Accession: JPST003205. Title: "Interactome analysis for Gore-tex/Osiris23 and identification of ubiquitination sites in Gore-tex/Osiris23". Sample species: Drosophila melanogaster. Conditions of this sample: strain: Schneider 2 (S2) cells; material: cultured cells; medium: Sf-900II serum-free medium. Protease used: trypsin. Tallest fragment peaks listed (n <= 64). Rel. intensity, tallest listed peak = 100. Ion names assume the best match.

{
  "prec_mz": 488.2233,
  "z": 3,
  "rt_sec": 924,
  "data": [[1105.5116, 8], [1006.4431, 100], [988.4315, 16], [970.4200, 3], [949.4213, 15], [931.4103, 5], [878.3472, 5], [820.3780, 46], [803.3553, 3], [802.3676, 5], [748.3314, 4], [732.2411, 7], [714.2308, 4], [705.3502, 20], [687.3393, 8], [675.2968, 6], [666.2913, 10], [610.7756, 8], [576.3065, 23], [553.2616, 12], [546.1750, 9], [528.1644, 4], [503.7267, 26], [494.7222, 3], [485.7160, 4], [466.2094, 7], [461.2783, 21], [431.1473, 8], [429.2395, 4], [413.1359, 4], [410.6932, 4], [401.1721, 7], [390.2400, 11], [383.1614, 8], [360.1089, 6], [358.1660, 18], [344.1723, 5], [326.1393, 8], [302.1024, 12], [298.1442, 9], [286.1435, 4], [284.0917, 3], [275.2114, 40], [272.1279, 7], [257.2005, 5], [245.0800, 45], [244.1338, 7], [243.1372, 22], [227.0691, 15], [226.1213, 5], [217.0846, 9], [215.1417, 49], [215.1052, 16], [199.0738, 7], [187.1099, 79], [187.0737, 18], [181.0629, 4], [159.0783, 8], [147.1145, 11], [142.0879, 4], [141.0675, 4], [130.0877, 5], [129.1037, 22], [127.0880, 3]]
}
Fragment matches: 129.1037 y1-H2O, 130.0877 y1-NH3, 147.1145 y1, 159.0783 int. GE-CO, 187.0737 int. GE, 187.1099 y3-NH3++, 215.1052 int. DV, 215.1417 a2, 217.0846 int. ED-CO, 227.0691 int. ED-H2O, 243.1372 b2, 244.1338 int. DK, 245.0800 int. ED, 257.2005 y2-H2O, 272.1279 int. DVG, 275.2114 y2, 284.0917 int. GED-H2O, 286.1435 int. VGE, 302.1024 int. GED, 344.1723 y6-H2O++, 358.1660 b3, 360.1089 int. DED, 390.2400 y3, 401.1721 int. EDVG, 410.6932 y7++, 431.1473 int. GEDE, 461.2783 y4, 466.2094 y8-H2O++, 494.7222 y9-H2O++, 503.7267 y9++, 553.2616 y10++, 576.3065 y5, 610.7756 y11++, 666.2913 y12-H2O++, 675.2968 y12++, 687.3393 y6-H2O, 705.3502 y6, 802.3676 y7-H2O, 803.3553 y7-NH3, 820.3780 y7, 931.4103 y8-H2O, 949.4213 y8, 988.4315 y9-H2O, 1006.4431 y9, 1105.5116 y10
Proposed sequence: IEDVGEDEDADKK (0.99)
Elemental formula: C59H95N15O28 | Theoretical neutral mass: 1461.6471 Da | Precursor error: +0.7 ppm | Matched intensity: 89% | Bonds covered: 12 of 12 | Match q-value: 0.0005 | From protein: Heat shock protein 83 (Hsp83, P02828) | Protein positions: 243-255 | Organism: Drosophila melanogaster | Measured neutral mass: 1461.648 Da